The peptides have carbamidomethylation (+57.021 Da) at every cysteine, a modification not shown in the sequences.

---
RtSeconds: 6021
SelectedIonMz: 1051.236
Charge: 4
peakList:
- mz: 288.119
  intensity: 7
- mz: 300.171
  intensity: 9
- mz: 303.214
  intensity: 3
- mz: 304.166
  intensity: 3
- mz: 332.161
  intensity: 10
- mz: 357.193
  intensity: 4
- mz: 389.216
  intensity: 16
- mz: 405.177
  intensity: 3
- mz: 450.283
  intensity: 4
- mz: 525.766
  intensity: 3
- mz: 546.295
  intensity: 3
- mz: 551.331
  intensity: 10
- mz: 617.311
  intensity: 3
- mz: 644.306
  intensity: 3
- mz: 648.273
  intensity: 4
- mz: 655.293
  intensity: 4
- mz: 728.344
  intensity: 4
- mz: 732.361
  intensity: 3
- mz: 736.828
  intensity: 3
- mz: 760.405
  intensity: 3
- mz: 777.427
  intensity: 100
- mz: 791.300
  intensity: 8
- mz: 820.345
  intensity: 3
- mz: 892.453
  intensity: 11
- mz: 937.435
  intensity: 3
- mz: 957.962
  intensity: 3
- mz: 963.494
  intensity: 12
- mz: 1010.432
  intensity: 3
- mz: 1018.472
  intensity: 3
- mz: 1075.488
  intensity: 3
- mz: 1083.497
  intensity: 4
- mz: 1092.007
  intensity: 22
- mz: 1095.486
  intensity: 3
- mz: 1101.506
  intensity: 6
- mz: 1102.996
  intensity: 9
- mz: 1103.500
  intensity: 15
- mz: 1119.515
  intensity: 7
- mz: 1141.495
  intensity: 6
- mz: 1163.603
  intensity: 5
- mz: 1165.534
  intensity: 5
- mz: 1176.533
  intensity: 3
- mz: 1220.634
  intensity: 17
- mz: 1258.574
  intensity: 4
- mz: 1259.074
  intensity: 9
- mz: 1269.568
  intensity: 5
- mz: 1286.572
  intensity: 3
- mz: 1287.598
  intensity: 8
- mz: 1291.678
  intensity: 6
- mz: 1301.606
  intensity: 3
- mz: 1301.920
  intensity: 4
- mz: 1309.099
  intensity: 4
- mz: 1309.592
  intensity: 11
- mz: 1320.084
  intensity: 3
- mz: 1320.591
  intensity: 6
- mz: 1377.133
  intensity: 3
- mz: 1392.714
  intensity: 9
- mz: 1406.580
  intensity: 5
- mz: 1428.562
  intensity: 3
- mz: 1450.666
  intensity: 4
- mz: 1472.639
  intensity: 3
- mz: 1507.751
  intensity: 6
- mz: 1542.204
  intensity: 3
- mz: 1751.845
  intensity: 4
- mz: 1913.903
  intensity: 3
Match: WLGPYSENATPAYLTGEFPGDYGWDTAGLSADPETFKR and a sodium ion in place of a proton (+21.982 Da), position not fixed by the fragments (90%)
Measured neutral mass: 4200.915 Da
Ion assignments: int. DTA = 288.119; b2+ = 300.171; y2+ = 303.214; int. PAY = 332.161; b3+ = 357.193; y6++ = 389.216; int. GPYS = 405.177; y3+ = 450.283; y9++ = 525.766; int. PAYLT = 546.295; y4+ = 551.331; b5+ = 617.311; y20+++ = 728.344; y6-NH3+ = 760.405; y6+ = 777.427; y7+ = 892.453; y8+ = 963.494; b9+ = 1018.472; y20-NH3++ = 1083.497; y20++ = 1092.007; b10-H2O+ = 1101.506; b10+ = 1119.515; y10+ = 1163.603; y21++ = 1165.534; y11+ = 1220.634; y23++ = 1269.568; b12+ = 1287.598; y12+ = 1291.678; y36+++ = 1301.606; y24++ = 1320.084; y24++ iso1 = 1320.591; y13+ = 1392.714; b13+ = 1450.666; y14+ = 1507.751; y28++ = 1542.204; y17+ = 1913.903

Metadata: This one is from Chlamydomonas reinhardtii. The study examines how the LHC-like protein LHL4, induced by UV-B and blue light photoreceptor signalling in Chlamydomonas reinhardtii, protects photosystem II under light stress. Crosslinking mass spectrometry was applied to LHL4-containing blue native gel bands from thylakoids to map its interaction with monomeric photosystem II core complexes. The digesting enzyme was trypsin. Acquisition instrument: Orbitrap Exploris 480.